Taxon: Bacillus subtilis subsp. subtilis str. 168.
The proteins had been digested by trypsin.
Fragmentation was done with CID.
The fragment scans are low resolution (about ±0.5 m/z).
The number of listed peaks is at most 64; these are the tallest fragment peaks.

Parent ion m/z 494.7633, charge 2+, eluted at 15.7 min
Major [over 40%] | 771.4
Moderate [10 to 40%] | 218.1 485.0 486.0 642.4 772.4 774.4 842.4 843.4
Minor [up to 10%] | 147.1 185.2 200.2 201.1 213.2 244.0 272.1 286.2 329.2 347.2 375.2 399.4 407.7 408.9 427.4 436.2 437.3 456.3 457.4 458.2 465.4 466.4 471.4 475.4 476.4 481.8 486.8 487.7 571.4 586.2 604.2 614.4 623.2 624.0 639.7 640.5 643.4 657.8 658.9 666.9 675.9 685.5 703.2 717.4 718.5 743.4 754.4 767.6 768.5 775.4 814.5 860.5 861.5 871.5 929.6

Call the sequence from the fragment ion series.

The precursor ion at m/z 494.7633 carries charge 2+, so its neutral mass is 987.512 Da.

y ions read from the C-terminal end; the starting point is water plus a proton (19.018):
y1 147.1: +128.1 = K/Q
y2 218.1: +71.0 = A
y3 347.2: +129.1 = E
Step from the last y ion to MH+: 641.3 = a stretch that the mass alone does not identify

b ions in order from the N-terminus, measured from a proton (1.007):
b2 286.2: +285.2 = maybe E + R, or V + W; order not shown
b3 399.4: +113.2 = L/I
b4 456.3: +56.9 = G
b5 642.4: +186.1 = W
b6 771.4: +129.0 = E
b7 842.4: +71.0 = A
(MH+ - H2O) less the final b ion: 128.1 = K/Q

Sequence with mass gaps: [285.2 Da]LGWEA(K/Q). Mass does not tell L from I, so L stands for either.

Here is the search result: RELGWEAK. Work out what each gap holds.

285.2: RE, 285.144 by calculation
The whole peptide comes to 987.514 Da, against 987.512 measured.

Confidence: 99%
Assigned peaks:
b6: 771.4
b7: 842.4
b6 M+1: 772.4
y2: 218.1
precursor-H2O++: 486.0
b5: 642.4
b7 M+1: 843.4
b4: 456.3
y3-H2O: 329.2
a6: 743.4
b5 M+1: 643.4
y2-H2O: 200.2
a5: 614.4
b6-NH3: 754.4
y1: 147.1
b2: 286.2
b3: 399.4
y3: 347.2